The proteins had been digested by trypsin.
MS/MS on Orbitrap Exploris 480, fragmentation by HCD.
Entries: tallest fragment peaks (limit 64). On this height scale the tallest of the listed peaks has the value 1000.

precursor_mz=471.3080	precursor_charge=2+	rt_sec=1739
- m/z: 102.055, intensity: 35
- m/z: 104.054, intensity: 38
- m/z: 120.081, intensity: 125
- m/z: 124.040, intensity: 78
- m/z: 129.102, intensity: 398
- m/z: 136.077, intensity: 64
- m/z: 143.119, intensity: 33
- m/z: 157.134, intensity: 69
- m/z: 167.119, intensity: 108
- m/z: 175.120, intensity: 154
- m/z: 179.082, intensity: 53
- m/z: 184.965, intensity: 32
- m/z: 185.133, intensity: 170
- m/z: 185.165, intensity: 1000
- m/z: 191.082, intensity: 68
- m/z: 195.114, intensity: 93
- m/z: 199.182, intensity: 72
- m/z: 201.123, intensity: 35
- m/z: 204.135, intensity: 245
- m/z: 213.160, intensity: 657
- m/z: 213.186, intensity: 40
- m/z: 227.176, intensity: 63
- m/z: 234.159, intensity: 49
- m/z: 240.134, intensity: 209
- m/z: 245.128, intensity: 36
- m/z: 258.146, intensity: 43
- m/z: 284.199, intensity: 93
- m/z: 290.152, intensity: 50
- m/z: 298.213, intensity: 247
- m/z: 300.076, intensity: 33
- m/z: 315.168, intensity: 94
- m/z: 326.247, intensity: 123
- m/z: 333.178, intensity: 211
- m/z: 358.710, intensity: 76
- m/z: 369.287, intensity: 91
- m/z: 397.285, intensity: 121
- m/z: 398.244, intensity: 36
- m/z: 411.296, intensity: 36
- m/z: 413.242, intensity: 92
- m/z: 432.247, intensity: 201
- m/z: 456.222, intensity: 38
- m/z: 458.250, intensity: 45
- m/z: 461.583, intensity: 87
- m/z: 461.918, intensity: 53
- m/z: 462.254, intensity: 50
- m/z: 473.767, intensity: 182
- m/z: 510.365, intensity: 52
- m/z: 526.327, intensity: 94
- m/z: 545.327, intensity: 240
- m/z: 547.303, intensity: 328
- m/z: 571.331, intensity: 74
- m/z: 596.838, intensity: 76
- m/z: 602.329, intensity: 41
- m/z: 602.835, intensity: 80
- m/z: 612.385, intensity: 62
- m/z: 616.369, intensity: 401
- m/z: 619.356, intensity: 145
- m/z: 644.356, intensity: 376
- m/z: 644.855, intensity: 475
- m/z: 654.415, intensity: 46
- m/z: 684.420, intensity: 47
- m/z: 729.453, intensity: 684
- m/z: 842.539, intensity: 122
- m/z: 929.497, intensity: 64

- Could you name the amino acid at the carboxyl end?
  Glycine [G].

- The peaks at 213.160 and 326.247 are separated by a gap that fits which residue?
  It works out to 113.087, which fits leucine or isoleucine (L/I) (residue mass 113.084).

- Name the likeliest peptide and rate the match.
  VLLALVEKG (confidence 99%)

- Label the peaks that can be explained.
  102.06: immonium E, 185.17: a(2), 199.18: int LL-CO, 204.14: y(2), 213.16: b(2), 227.18: int LL, 240.13: int EK-H2O, 258.15: int EK, 284.20: int ALV, 298.21: int LLA, 315.17: y(3)-H2O, 326.25: b(3), 333.18: y(3), 369.29: a(4), 397.29: b(4), 411.30: int LLAL, 413.24: int ALVE, 432.25: y(4), 510.37: b(5), 545.33: y(5), 616.37: y(6), 729.45: y(7), 842.54: y(8)

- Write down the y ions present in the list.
  y2, y3, y4, y5, y6, y7 and y8.

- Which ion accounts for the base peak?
  You are looking at a(2) at m/z 185.165, which corresponds to the first 2 residues (VL), charge 1+, minus CO.

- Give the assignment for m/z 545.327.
  m/z 545.327 is due to y(5), that is, the last 5 residues (LVEKG), charge 1+.

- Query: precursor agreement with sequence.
  Computed m/z 471.3051, giving +6.1 ppm error.